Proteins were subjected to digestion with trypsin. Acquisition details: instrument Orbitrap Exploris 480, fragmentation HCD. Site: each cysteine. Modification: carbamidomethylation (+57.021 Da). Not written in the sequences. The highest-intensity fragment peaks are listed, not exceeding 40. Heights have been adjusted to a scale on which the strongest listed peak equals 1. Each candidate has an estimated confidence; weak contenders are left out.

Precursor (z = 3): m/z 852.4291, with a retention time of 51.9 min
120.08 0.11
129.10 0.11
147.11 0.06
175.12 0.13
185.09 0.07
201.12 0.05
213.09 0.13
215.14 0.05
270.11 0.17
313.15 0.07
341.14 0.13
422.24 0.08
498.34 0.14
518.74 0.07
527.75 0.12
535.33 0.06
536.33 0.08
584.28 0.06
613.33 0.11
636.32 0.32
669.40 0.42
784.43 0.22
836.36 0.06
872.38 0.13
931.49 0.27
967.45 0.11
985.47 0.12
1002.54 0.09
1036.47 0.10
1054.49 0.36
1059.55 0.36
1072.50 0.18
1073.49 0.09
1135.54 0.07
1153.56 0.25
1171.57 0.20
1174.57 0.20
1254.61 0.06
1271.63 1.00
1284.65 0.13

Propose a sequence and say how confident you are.
ELGFHSNSISVIPDGAFDGNPLLR (99%)

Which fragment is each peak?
{"F immonium": 120.08, "y1": 175.12, "internal-PD-CO": 185.09, "internal-SI": 201.12, "internal-PD": 213.09, "a2": 215.14, "internal-PDG": 270.11, "internal-PDGA": 341.14, "y4": 498.34, "b10-H2O(2+)": 527.75, "b5": 584.28, "y12(2+)": 636.32, "y6": 669.40, "y7": 784.43, "b8": 872.38, "y8": 931.49, "b9-H2O": 967.45, "b9": 985.47, "y9": 1002.54, "b10-H2O": 1054.49, "y10": 1059.55, "b10": 1072.50, "b11-H2O": 1153.56, "b11": 1171.57, "y11": 1174.57, "y12-NH3": 1254.61, "y12": 1271.63, "b12": 1284.65}

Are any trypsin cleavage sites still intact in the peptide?
None.